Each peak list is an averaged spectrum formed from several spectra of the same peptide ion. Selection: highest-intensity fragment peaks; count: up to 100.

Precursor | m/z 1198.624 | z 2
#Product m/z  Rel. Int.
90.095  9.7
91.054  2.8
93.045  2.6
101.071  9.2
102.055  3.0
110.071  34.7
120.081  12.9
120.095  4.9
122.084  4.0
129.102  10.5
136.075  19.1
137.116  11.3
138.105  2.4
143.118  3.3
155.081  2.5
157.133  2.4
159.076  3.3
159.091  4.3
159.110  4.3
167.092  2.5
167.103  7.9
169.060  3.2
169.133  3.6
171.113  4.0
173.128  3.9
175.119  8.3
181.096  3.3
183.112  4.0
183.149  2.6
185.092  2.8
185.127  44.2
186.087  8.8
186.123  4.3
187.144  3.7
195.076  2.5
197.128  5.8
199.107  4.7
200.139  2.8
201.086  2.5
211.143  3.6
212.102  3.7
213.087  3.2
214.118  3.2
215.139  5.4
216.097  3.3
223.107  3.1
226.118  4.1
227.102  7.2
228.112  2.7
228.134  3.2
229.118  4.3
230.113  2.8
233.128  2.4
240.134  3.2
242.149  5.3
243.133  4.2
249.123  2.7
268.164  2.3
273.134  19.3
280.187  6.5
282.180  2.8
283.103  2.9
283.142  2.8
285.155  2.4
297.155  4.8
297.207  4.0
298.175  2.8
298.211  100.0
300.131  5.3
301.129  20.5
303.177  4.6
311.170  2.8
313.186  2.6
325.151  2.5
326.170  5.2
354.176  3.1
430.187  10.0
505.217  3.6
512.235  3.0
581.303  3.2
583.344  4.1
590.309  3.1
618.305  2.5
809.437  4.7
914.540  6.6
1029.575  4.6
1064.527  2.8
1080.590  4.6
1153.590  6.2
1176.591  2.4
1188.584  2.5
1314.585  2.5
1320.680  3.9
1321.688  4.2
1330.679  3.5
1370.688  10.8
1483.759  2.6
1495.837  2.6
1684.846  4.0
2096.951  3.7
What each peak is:
175.119  y_1
303.177  y_2
914.540  y_7
1029.575  y_8
1370.688  y_11
1483.759  y_12
1684.846  y_14
186.087  b_2
300.131  b_3
169.060  b_2-NH3
283.103  b_3-NH3
581.303  b_6-H2O
101.071  immonium Q
102.055  immonium E
Sequences that fit:
- GQNVTVISNLPEDDIKQLEQR: 0.90
Calculated mass: 2395.2343 Da; Intensity explained: 12%; Cleavages seen: 9 of 20; From protein: Voltage-gated potassium channel Kch (kch, P31069); Organism: Escherichia coli; Residues whose order the peaks leave open: G1-Q2, V4-I7, S8-N9, P11-D13, I15-E19

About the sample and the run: The sample derives from Escherichia coli. Fragmentation was done with HCD.